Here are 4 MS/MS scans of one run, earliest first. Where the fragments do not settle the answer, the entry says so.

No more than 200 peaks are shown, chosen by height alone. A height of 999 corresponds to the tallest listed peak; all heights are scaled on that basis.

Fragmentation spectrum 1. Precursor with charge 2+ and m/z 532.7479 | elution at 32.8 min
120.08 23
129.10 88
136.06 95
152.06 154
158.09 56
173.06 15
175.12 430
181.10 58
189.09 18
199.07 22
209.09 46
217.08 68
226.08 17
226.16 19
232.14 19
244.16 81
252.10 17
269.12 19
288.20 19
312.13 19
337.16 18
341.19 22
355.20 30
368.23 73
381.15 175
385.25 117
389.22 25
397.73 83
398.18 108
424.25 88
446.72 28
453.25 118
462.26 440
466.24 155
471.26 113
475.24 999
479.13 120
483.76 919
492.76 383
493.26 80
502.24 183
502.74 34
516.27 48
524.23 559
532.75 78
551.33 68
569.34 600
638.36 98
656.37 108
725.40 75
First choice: not identified
Neutral mass: 1063.481 Da

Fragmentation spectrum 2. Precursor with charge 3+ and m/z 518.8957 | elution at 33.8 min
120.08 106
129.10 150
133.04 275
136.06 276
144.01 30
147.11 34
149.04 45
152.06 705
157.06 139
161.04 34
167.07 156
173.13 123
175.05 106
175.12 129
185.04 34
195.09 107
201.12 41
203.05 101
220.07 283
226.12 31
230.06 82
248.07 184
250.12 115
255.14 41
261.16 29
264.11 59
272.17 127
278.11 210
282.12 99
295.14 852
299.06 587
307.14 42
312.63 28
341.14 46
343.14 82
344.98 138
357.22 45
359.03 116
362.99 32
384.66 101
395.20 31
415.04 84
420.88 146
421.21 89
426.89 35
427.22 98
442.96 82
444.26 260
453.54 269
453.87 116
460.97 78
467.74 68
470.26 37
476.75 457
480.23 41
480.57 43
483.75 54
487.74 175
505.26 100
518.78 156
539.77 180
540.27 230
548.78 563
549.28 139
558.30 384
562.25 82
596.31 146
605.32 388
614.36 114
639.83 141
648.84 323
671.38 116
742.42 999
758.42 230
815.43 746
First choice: unknown
Neutral mass: 1553.665 Da

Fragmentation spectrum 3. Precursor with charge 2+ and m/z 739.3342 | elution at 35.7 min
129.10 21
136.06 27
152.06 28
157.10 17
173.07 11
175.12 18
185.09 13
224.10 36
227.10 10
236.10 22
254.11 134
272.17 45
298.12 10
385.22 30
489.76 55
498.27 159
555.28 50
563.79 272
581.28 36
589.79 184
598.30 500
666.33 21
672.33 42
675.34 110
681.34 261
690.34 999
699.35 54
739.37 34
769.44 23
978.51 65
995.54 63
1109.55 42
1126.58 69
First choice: SPS(ph)MPENLNRPR
Estimated probability: 98%
Lower-ranked matches: none found
Theoretical neutral mass: 1476.6545 Da; Mass error: -0.4 ppm; Backbone bonds with an ion: 6 of 11; Organism: Homo sapiens; Neutral mass: 1476.654 Da
Interpreted peaks:
- 175.12: y1
- 185.09: b2
- 227.10: internal PE
- 254.11: b3-98
- 272.17: y2
- 385.22: y6(2+)
- 489.76: y8-17(2+)
- 498.27: y8(2+)
- 555.28: y9-17(2+)
- 563.79: y9(2+)
- 598.30: y10-98(2+)
- 690.34: precursor-98(2+)
- 769.44: y6
- 978.51: y8-17
- 995.54: y8
- 1109.55: y9-17
- 1126.58: y9

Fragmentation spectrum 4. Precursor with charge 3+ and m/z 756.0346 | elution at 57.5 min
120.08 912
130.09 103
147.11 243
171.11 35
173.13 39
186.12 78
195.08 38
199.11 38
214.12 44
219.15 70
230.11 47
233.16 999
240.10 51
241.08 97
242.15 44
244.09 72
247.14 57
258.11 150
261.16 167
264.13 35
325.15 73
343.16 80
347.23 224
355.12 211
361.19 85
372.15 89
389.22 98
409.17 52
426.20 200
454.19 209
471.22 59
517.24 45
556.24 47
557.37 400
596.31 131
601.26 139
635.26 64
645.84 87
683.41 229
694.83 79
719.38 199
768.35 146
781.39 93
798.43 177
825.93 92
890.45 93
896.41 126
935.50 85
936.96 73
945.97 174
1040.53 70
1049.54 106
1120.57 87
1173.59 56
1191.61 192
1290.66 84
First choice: unknown
Neutral mass: 2265.082 Da

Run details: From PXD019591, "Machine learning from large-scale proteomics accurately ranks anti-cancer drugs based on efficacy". The biological source of the sample is Homo sapiens. The sample: material: cancer cell line. Digestion of the proteins employed trypsin. What were the spectra measured on? Q Exactive Plus.